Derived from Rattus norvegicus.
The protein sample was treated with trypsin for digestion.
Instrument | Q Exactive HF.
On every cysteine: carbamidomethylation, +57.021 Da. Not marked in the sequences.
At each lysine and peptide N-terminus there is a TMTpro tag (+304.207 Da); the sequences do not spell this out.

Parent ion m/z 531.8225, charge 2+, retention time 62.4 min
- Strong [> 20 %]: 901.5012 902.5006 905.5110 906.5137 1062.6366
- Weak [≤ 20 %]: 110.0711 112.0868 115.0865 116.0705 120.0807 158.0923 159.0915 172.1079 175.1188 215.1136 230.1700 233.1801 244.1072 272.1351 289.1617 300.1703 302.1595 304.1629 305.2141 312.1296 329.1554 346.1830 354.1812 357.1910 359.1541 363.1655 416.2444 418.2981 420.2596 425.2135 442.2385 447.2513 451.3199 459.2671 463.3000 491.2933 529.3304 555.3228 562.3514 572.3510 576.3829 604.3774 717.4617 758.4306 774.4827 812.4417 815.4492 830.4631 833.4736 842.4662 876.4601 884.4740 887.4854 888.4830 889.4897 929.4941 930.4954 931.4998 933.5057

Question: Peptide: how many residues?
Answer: It contains 7 residues.

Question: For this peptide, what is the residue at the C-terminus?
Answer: That is arginine (R).

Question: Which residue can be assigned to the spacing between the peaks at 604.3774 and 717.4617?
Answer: A gap of 113.0843 fits leucine or isoleucine (L/I), residue mass 113.0841.

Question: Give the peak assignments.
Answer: 112.0868 Imm-R-NH3, 158.0923 y1-NH3, 159.0915 Imm-W, 175.1188 y1, 215.1136 y2-NH3, 272.1351 y3-NH3, 289.1617 y3, 305.2141 cleaved tag, 329.1554 y4-NH3, 346.1830 y4, 442.2385 y5-NH3, 459.2671 y5, 463.3000 a1, 491.2933 b1, 555.3228 y6-NH3, 572.3510 y6, 576.3829 a2, 604.3774 b2, 717.4617 b3, 774.4827 b4, 1062.6366 precursor

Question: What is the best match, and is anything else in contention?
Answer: WLIGGGR (0.99)

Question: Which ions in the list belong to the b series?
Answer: b1, b2, b3 and b4.

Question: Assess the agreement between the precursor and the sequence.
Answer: The error is -0.2 ppm relative to the theoretical m/z of 531.8226.

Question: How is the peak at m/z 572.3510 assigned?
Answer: Ion y6 is the peak at m/z 572.3510: the last 6 residues (LIGGGR), charge 1+.

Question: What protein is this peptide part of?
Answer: WD repeat-containing protein 41 (Wdr41, B2RYI7), residues 4 to 10; number of other genes with the same peptide: 1.